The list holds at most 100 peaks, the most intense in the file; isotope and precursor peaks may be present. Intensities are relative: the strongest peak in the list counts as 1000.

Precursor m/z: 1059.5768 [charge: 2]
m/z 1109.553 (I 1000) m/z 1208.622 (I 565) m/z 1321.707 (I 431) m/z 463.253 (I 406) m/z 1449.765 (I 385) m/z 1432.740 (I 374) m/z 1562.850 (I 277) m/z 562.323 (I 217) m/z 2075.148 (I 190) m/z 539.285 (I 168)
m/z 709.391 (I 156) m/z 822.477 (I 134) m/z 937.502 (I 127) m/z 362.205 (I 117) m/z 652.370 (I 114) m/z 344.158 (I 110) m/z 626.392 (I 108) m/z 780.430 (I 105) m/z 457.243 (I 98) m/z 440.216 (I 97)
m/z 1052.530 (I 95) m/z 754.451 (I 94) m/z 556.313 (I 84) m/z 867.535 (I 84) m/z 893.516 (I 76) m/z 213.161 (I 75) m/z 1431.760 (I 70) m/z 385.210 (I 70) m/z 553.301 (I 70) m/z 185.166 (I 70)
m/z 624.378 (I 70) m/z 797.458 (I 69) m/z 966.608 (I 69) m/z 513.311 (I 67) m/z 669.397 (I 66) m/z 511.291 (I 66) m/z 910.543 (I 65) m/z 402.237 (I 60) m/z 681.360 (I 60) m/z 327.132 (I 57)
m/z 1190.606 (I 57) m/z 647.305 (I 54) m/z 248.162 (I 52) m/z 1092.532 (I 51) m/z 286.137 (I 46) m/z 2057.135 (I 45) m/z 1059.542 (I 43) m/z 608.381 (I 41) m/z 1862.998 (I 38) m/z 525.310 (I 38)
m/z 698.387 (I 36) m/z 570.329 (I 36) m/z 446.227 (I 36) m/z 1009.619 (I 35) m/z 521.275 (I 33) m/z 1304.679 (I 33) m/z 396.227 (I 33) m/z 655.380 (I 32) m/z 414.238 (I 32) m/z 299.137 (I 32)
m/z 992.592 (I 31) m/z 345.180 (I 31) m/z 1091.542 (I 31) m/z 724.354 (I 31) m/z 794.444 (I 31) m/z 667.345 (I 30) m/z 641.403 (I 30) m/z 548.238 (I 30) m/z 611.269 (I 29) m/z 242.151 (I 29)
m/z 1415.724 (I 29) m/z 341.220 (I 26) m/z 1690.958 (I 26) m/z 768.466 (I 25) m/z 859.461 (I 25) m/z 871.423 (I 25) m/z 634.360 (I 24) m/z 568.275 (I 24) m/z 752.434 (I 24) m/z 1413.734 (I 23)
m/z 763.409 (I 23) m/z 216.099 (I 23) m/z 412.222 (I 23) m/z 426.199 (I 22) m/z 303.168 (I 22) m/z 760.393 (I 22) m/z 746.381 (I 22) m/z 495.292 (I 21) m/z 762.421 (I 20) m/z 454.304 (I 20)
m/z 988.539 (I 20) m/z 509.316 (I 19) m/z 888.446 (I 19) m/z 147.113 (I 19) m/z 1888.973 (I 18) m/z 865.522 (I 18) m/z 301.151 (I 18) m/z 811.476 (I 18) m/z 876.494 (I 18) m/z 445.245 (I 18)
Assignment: VLGDK[Carbamyl]IQLVGDDLFVTNTK [0.90]
Precursor error: +1.0 ppm; Explained intensity: 73%; Bond coverage: 16 of 18; Precursor neutral mass: 2117.139 Da; Residues whose order the peaks leave open: V1-L2, G3-D4
Assigned peaks: 147.113 (y(1)), 185.166 (a(2)), 213.161 (b(2)), 216.099 (internal TN), 242.151 (internal IQ), 248.162 (y(2)), 341.220 (internal QLV), 344.158 (internal GDK[Carbamyl]), 345.180 (y(3)-NH3), 362.205 (y(3)), 385.210 (b(4)), 445.245 (y(4)-H2O), 446.227 (y(4)-NH3), 454.304 (internal IQLV), 457.243 (internal LGDK[Carbamyl]), 463.253 (y(4)), 525.310 (b(10)-NH3^2), 539.285 (b(5)-NH3), 556.313 (b(5)), 562.323 (y(5)), 641.403 (a(6)), 652.370 (b(6)-NH3), 669.397 (b(6)), 709.391 (y(6)), 780.430 (b(7)-NH3), 797.458 (b(7)), 822.477 (y(7)), 893.516 (b(8)-NH3), 910.543 (b(8)), 937.502 (y(8)), 992.592 (b(9)-NH3), 1009.619 (b(9)), 1052.530 (y(9)), 1091.542 (y(10)-H2O), 1092.532 (y(10)-NH3), 1109.553 (y(10)), 1190.606 (y(11)-H2O), 1208.622 (y(11)), 1304.679 (y(12)-NH3), 1321.707 (y(12)), 1431.760 (y(13)-H2O), 1432.740 (y(13)-NH3), 1449.765 (y(13)), 1562.850 (y(14)), 1888.973 (y(17)-NH3)

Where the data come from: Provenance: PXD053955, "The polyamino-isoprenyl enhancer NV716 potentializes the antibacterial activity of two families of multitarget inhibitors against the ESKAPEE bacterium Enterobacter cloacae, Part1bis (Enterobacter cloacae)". Species sampled: Enterobacter cloacae. Conditions of this sample: strain: ATCC 23355; material: cell lysate; extract: streptavidin enrichment of click-labelled proteins. Enzyme used for proteolysis: trypsin. The measurements were made on Q Exactive Plus. Note that fragments of known charge are reported as if singly charged.